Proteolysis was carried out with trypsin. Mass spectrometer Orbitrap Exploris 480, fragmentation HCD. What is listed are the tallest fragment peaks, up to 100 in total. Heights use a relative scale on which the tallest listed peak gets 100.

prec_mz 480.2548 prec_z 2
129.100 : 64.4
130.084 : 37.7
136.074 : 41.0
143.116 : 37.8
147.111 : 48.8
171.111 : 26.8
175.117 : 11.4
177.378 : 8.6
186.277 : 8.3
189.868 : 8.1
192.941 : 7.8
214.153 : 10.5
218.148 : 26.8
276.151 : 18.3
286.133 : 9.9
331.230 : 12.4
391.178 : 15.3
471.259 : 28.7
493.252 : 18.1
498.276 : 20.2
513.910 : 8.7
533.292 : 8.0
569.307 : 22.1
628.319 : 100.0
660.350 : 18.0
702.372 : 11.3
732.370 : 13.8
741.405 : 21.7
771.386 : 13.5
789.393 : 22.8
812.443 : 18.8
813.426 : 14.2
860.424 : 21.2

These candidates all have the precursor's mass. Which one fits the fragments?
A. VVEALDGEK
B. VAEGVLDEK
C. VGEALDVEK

B
Count the b and y ions that match: 3 for A, 7 for B and 3 for C.

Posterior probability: 99%
Fragment assignments:
m/z 129.100: y_1-H2O
m/z 130.084: y_1-NH3
m/z 143.116: a_2
m/z 147.111: y_1
m/z 171.111: b_2
m/z 276.151: y_2
m/z 391.178: y_3
m/z 660.350: y_6
m/z 771.386: y_7-H2O
m/z 789.393: y_7
m/z 860.424: y_8